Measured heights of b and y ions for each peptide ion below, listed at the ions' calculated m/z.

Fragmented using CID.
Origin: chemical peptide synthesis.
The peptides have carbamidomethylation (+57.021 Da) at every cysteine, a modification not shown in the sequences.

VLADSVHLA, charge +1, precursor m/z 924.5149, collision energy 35
340.198	90	y3
439.266	20	y4
526.298	40	y5
585.324	20	b6
641.325	30	y6
712.362	40	y7
722.383	330	b7
825.446	20	y8
835.467	999	b8

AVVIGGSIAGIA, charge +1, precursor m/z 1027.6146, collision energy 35
584.340	20	b7
645.357	20	y8
697.424	40	b8
758.441	30	y9
768.461	170	b9
825.483	270	b10
857.509	30	y10
938.567	999	b11

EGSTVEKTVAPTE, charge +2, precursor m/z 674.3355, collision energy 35
249.108	50	y2
346.161	579	y3
375.151	20	b4
417.198	240	y4
437.729	50	y8(2+)
474.219	40	b5
501.759	20	b10(2+)
516.266	30	y5
550.285	30	b11(2+)
581.304	20	y11(2+)
600.809	50	b12(2+)
603.262	40	b6
609.814	20	y12(2+)
617.314	40	y6
731.357	20	b7
745.409	70	y7
832.405	20	b8
874.452	260	y8
931.473	270	b9
973.520	40	y9
1002.510	999	b10
1074.568	30	y10

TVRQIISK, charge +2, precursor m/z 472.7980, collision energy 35
147.113	100	y1
201.123	30	b2
234.145	430	y2
299.687	20	b5(2+)
347.229	150	y3
356.229	20	b6(2+)
357.224	60	b3
372.740	40	y6(2+)
399.745	50	b7(2+)
422.274	90	y7(2+)
460.313	50	y4
485.283	40	b4
588.372	30	y5
598.367	330	b5
711.451	999	b6
744.473	60	y6
798.483	380	b7

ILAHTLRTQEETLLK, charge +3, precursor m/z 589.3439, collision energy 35
187.144	10	y3(2+)
227.175	60	b2
260.197	20	y2
298.213	20	b3
373.281	10	y3
403.256	20	b7(2+)
430.740	10	y7(2+)
435.271	30	b4
453.780	10	b8(2+)
474.329	30	y4
481.264	10	y8(2+)
517.809	20	b9(2+)
536.319	80	b5
559.314	60	y9(2+)
582.330	30	b10(2+)
603.371	20	y5
615.856	80	y10(2+)
646.852	30	b11(2+)
649.403	30	b6
666.380	270	y11(2+)
697.375	130	b12(2+)
732.414	30	y6
734.910	320	y12(2+)
753.917	100	b13(2+)
770.428	999	y13(2+)
805.504	10	b7
810.459	70	b14(2+)
826.970	120	y14(2+)
961.520	10	y8

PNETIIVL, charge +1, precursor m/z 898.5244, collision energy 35
341.146	280	b3
442.193	110	b4
457.338	20	y4
555.277	400	b5
668.361	849	b6
767.430	999	b7

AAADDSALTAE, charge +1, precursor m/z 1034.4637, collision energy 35
444.173	61	b5
531.205	31	b6
591.298	46	y6
602.242	169	b7
715.326	599	b8
816.373	815	b9
821.352	31	y8
887.411	999	b10
892.389	61	y9

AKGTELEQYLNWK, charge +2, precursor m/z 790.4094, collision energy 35
333.192	253	y2
358.208	27	b4
426.224	53	y6(2+)
429.222	27	b8(2+)
447.235	413	y3
487.251	120	b5
547.287	13	y8(2+)
560.319	266	y4
600.335	253	b6
624.317	13	b11(2+)
690.843	13	y11(2+)
717.357	80	b12(2+)
723.382	453	y5
729.378	320	b7
754.891	333	y12(2+)
851.441	506	y6
857.436	200	b8
980.484	773	y7
1020.500	280	b9
1093.568	666	y8
1133.584	559	b10
1222.610	293	y9
1247.627	400	b11
1323.658	173	y10
1380.679	999	y11
1433.706	213	b12

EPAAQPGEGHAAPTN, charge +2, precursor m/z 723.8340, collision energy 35
331.161	250	y3
369.177	10	b4
402.198	20	y4
475.720	10	y10(2+)
497.235	60	b5
539.749	20	y11(2+)
575.268	10	y12(2+)
610.294	20	y6
657.807	10	b14(2+)
667.316	80	y7
780.352	10	b8
796.358	10	y8
853.380	20	y9
950.433	999	y10
974.433	10	b10
1045.470	30	b11
1078.491	40	y11
1116.507	170	b12
1149.528	20	y12